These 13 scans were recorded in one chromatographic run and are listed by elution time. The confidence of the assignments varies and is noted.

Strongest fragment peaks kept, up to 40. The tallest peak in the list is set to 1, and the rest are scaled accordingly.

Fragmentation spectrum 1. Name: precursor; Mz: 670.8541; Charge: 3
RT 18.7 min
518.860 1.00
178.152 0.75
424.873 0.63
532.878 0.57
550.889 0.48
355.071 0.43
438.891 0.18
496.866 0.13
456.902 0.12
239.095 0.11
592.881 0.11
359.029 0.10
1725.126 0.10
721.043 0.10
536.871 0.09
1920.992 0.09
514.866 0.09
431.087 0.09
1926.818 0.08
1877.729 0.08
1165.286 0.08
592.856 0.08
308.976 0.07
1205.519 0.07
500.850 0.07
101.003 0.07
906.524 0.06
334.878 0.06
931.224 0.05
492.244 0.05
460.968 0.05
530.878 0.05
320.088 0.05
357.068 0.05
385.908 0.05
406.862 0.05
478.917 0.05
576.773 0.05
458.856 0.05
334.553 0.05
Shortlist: unidentified
Neutral mass: 2009.540 Da

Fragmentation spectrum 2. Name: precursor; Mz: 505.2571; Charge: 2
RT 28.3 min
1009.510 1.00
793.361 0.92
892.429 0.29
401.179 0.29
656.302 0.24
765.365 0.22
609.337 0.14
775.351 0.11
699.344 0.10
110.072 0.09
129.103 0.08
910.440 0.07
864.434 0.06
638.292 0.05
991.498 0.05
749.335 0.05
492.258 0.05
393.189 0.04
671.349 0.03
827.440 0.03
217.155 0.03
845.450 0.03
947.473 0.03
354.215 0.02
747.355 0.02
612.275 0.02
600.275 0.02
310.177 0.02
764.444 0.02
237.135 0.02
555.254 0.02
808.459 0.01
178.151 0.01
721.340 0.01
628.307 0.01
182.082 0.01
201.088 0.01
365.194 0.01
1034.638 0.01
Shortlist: unassigned
Neutral mass: 1008.500 Da

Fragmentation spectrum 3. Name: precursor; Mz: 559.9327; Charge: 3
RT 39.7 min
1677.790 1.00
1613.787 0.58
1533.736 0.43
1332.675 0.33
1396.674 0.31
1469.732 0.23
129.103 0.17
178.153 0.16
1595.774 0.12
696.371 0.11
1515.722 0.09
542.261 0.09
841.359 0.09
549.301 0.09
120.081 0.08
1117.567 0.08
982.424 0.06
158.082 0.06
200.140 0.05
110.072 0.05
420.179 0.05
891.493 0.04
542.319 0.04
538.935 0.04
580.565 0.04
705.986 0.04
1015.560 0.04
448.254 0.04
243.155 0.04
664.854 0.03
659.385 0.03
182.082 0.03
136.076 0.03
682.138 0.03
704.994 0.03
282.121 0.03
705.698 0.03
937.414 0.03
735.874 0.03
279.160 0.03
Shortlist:
#1 GSHSM[+15.9949]RYFFTSVSR | 0.90
Calculated monoisotopic mass: 1676.7729 Da
Precursor error: +2.0 ppm
Species: Homo sapiens
Neutral mass: 1676.776 Da
Matched peaks: 110.072: imm. H, 120.081: imm. F, 136.076: imm. Y, 282.121: b3, 448.254: y4, 549.301: y5, 696.371: y6, 982.424: b8, 1332.675: y11-CH4SO, 1396.674: y11, 1469.732: y12-CH4SO, 1515.722: y12-H2O, 1533.736: y12, 1677.790: precursor

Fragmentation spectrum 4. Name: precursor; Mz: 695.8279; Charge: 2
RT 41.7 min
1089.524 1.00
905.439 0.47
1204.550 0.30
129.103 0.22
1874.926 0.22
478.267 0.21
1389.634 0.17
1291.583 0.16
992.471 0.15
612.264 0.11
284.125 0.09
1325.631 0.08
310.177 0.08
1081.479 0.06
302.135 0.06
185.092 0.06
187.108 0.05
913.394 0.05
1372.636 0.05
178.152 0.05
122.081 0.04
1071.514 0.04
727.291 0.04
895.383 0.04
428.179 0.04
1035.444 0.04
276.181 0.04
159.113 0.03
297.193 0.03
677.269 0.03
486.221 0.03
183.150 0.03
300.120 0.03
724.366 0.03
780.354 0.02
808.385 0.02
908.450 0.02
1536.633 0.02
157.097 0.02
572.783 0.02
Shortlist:
#1 VSDPSPNTDPAKY | 0.99
Calculated monoisotopic mass: 1389.6412 Da
Precursor error: +0.0 ppm
Species: Homo sapiens
Neutral mass: 1389.641 Da
Matched peaks: 157.097: int(PS-CO), 159.113: a2, 185.092: int(PS), 187.108: b2, 284.125: b3-H2O, 297.193: int(PAK), 300.120: int(SDP), 302.135: b3, 310.177: y2, 428.179: int(PNTD), 478.267: y4, 486.221: b5, 612.264: int(PSPNTD), 780.354: b8-H2O, 808.385: y7, 895.383: b9-H2O, 905.439: y8, 913.394: b9, 992.471: y9, 1071.514: y10-H2O, 1081.479: b11, 1089.524: y10, 1204.550: y11, 1291.583: y12

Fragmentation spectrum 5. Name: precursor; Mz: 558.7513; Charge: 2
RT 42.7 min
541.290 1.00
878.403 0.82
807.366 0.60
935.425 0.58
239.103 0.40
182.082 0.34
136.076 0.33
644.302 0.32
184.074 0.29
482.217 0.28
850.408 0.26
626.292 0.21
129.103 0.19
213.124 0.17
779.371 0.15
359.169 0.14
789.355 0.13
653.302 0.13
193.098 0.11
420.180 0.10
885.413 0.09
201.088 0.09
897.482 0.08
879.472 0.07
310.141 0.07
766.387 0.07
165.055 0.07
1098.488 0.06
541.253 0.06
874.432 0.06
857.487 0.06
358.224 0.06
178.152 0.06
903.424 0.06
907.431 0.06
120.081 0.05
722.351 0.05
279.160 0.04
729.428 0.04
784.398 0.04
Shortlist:
#1 RSDPTSYAGY | 0.95
Calculated monoisotopic mass: 1115.4884 Da
Precursor error: -0.3 ppm
Species: Homo sapiens
Neutral mass: 1115.488 Da
Matched peaks: 136.076: imm. Y, 182.082: y1, 239.103: y2, 310.141: y3, 359.169: b3, 626.292: b6-H2O, 644.302: b6, 779.371: a7, 789.355: b7-H2O, 807.366: b7, 850.408: a8, 878.403: b8, 907.431: a9, 935.425: b9

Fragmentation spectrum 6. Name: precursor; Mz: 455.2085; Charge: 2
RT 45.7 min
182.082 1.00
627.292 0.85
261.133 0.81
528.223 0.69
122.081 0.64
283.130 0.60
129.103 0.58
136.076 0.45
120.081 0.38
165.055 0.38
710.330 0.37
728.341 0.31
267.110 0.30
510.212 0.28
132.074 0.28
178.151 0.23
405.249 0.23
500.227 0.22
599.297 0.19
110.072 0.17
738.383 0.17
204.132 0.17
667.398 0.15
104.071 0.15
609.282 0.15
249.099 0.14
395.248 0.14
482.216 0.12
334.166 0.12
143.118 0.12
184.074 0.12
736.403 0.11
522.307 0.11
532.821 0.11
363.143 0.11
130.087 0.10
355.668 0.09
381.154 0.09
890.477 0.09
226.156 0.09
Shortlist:
#1 EHGGFVTY | 0.90
Calculated monoisotopic mass: 908.4028 Da
Precursor error: -0.4 ppm
Species: Homo sapiens
Neutral mass: 908.402 Da
Matched peaks: 110.072: imm. H, 120.081: imm. F, 136.076: imm. Y, 182.082: y1, 249.099: b2-H2O, 267.110: b2, 283.130: y2, 355.668: b7-H2O²⁺, 363.143: b4-H2O, 381.154: b4, 500.227: a5, 510.212: b5-H2O, 528.223: b5, 599.297: a6, 609.282: b6-H2O, 627.292: b6, 710.330: b7-H2O, 728.341: b7

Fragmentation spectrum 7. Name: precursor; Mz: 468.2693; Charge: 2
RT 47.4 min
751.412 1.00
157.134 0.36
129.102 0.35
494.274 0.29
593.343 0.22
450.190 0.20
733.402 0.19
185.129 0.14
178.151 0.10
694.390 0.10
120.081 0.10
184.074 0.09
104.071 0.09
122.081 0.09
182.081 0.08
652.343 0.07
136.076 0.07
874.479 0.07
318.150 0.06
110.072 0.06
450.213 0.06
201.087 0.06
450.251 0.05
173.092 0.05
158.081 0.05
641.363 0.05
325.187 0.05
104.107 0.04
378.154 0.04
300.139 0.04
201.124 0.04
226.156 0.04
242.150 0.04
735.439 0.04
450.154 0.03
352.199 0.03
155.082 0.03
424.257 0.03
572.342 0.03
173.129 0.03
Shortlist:
#1 ALGTVGYRV | 0.95
Calculated monoisotopic mass: 934.5236 Da
Precursor error: +0.5 ppm
Species: Homo sapiens
Neutral mass: 934.524 Da
Matched peaks: 136.076: imm. Y, 157.134: a2, 173.129: int(TV-CO), 185.129: b2, 201.124: int(TV), 242.150: b3, 325.187: b4-H2O, 424.257: b5-H2O, 494.274: y4, 593.343: y5, 694.390: y6, 733.402: y7-H2O, 751.412: y7

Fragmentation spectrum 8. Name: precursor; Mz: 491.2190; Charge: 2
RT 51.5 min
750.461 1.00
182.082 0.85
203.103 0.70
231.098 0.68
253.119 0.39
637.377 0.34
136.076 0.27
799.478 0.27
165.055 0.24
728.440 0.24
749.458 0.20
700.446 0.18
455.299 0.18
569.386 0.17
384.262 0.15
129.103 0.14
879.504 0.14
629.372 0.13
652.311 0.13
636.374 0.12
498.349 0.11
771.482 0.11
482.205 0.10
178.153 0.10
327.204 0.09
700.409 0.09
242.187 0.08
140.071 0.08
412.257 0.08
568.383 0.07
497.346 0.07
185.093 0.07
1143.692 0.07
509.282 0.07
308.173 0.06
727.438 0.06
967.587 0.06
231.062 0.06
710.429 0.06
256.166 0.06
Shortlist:
#1 DDVAVHYY | 0.75
Neutral mass: 980.423 Da
Matched peaks: 136.076: imm. Y, 182.082: y1, 231.062: b2, 482.205: y3, 652.311: y5

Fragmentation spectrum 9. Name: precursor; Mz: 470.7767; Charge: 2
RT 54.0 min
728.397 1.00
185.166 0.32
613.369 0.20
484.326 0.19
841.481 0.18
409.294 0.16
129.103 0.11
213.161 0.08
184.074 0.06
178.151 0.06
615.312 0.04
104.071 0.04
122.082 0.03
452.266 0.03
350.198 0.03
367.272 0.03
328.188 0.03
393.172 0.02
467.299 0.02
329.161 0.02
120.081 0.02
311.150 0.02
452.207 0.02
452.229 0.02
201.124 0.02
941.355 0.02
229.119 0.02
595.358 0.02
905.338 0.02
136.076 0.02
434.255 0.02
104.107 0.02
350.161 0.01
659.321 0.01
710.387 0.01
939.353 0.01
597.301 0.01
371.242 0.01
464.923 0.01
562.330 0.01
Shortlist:
#1 VIDEPVRL | 0.85
#2 VLDELVRP | 0.05
More than one peptide fits the precursor and some of the fragments.
Calculated monoisotopic mass: 939.5389 Da
Precursor error: -0.1 ppm
Neutral mass: 939.539 Da
Matched peaks (best match): 185.166: a2, 201.124: int(ID-CO), 213.161: b2, 229.119: int(ID), 328.188: b3, 467.299: y4-NH3, 484.326: y4, 595.358: y5-H2O, 613.369: y5, 710.387: y6-H2O, 728.397: y6, 841.481: y7

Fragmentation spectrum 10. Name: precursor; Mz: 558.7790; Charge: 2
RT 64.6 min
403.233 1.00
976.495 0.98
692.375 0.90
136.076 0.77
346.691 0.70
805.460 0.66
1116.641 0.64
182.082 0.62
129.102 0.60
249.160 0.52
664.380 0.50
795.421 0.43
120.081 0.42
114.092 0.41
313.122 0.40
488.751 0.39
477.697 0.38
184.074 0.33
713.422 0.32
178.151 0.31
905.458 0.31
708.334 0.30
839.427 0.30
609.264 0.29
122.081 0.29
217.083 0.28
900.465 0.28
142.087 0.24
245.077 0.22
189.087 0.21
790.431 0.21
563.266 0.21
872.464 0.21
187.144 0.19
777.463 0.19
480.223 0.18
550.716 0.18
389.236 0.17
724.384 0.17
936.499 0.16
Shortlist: unknown
Neutral mass: 1115.543 Da

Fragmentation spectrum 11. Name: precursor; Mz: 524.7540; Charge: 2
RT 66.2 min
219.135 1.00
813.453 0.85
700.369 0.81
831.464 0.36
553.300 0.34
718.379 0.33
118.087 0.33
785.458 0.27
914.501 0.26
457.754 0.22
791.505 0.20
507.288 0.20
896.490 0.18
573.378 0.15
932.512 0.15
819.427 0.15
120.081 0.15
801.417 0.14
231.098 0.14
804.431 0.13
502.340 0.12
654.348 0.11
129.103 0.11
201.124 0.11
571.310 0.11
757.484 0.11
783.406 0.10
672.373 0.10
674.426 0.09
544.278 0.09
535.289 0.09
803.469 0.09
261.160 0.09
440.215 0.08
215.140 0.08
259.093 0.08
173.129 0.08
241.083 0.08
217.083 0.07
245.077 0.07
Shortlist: none found
Neutral mass: 1047.493 Da
Several fragments fit a peptide of similar m/z: EEAKIFITV/2 at m/z 525.30, with 118.087: y1, 219.135: y2, 259.093: b2, 571.310: b5, 718.379: b6, 791.505: y7, 831.464: b7, 932.512: b8

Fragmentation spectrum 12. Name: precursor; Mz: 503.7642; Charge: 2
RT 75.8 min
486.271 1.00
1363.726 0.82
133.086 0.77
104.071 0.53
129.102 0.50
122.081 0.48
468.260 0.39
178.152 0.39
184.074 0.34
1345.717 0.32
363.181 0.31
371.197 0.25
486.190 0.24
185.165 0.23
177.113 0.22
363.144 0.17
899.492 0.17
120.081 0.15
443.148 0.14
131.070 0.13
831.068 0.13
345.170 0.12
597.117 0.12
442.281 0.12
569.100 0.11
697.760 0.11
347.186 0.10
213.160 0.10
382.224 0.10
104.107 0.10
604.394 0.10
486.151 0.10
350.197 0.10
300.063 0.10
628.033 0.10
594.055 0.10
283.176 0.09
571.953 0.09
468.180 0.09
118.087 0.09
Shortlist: unidentified
Neutral mass: 1005.514 Da

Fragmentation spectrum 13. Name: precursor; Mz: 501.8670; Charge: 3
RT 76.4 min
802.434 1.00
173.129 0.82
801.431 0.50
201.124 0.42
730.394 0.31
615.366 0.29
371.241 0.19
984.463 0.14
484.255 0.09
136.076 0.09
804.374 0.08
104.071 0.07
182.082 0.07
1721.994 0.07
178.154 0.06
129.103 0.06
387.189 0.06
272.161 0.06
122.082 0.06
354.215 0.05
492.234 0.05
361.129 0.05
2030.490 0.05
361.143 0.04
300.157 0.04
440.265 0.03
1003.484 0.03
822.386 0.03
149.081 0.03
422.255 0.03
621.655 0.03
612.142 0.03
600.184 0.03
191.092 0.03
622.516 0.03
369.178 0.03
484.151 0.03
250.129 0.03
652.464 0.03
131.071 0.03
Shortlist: unassigned
Neutral mass: 1502.579 Da

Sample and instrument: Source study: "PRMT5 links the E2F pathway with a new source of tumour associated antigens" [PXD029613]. Derived from Homo sapiens. Sample conditions: strain: HCT116; material: colon cancer cells. Sample preparation did not include digestion with a protease. Spectra were acquired on Orbitrap Fusion Lumos.